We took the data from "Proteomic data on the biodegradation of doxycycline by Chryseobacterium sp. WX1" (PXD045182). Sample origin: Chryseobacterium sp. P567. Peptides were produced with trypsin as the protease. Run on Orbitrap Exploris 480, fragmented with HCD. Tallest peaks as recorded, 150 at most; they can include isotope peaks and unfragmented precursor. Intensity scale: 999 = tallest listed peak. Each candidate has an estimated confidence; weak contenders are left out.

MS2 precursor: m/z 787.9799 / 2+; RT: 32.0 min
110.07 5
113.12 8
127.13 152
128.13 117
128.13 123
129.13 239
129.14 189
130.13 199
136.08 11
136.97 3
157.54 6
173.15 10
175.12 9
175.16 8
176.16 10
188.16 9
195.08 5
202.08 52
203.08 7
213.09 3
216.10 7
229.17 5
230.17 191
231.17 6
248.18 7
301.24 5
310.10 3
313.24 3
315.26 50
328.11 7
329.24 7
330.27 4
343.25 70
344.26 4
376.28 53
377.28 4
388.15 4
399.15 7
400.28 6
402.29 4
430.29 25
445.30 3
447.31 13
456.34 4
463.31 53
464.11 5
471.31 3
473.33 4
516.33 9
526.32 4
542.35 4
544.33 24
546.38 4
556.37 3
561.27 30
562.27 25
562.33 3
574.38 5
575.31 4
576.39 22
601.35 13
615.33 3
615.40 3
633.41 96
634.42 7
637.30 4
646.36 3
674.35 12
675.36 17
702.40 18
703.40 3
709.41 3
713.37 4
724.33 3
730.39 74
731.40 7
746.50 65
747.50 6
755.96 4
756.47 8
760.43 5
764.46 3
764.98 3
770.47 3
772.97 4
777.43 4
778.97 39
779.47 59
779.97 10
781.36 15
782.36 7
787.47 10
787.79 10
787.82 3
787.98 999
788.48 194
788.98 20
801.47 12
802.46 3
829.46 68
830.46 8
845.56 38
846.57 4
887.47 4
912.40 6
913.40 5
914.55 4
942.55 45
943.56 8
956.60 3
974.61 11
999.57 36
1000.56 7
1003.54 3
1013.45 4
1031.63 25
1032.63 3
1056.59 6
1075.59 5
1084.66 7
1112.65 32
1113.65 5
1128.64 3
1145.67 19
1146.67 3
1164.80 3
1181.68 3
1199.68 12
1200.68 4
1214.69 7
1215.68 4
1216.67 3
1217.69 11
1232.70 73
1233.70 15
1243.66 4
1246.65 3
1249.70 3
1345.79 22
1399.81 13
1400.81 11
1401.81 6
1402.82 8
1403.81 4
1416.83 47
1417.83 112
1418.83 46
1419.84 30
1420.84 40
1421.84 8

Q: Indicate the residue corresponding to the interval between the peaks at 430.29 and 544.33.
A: A difference of 114.04 is observed; it matches asparagine (N), residue mass 114.04.

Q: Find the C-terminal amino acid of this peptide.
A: K, lysine.

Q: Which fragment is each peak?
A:
m/z 127.13: tag reporter
m/z 128.13: tag reporter
m/z 128.13: tag reporter
m/z 129.13: tag reporter
m/z 129.14: tag reporter
m/z 130.13: tag reporter
m/z 230.17: cleaved tag
m/z 231.17: cleaved tag isotope
m/z 315.26: a_1
m/z 343.25: b_1
m/z 344.26: b_1 isotope
m/z 376.28: y_1
m/z 377.28: y_1 isotope
m/z 388.15: internal SNGE
m/z 402.29: a_2
m/z 430.29: b_2
m/z 445.30: y_2-18
m/z 463.31: y_2
m/z 516.33: a_3
m/z 526.32: b_3-18
m/z 544.33: b_3
m/z 576.39: y_3
m/z 601.35: b_4
m/z 615.40: y_4-18
m/z 633.41: y_4
m/z 634.42: y_4 isotope
m/z 702.40: a_5
m/z 703.40: a_5 isotope
m/z 713.37: b_5-17
m/z 730.39: b_5
m/z 731.40: b_5 isotope
m/z 746.50: y_5
m/z 747.50: y_5 isotope
m/z 778.97: prec-18^2+
m/z 779.47: prec-17^2+
m/z 779.97: prec-17^2+ isotope
m/z 787.98: prec^2+
m/z 788.48: prec^2+ isotope
m/z 788.98: prec^2+ 2nd isotope
m/z 801.47: a_6
m/z 829.46: b_6
m/z 830.46: b_6 isotope
m/z 845.56: y_6
m/z 846.57: y_6 isotope
m/z 914.55: a_7
m/z 942.55: b_7
m/z 956.60: y_7-18
m/z 974.61: y_7
m/z 999.57: b_8
m/z 1000.56: b_8 isotope
m/z 1031.63: y_8
m/z 1032.63: y_8 isotope
m/z 1084.66: a_9
m/z 1112.65: b_9
m/z 1113.65: b_9 isotope
m/z 1128.64: y_9-17
m/z 1145.67: y_9
m/z 1146.67: y_9 isotope
m/z 1181.68: b_10-18
m/z 1199.68: b_10
m/z 1200.68: b_10 isotope
m/z 1214.69: y_10-18
m/z 1215.68: y_10-17
m/z 1216.67: y_10-17 isotope
m/z 1232.70: y_10
m/z 1233.70: y_10 isotope

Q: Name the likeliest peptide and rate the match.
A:
1) (tmt)-ISNGEVIGLSK(tmt) (near certain)

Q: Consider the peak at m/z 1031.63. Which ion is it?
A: m/z 1031.63: y_8, the last 8 residues (GEVIGLSK), charge 1+.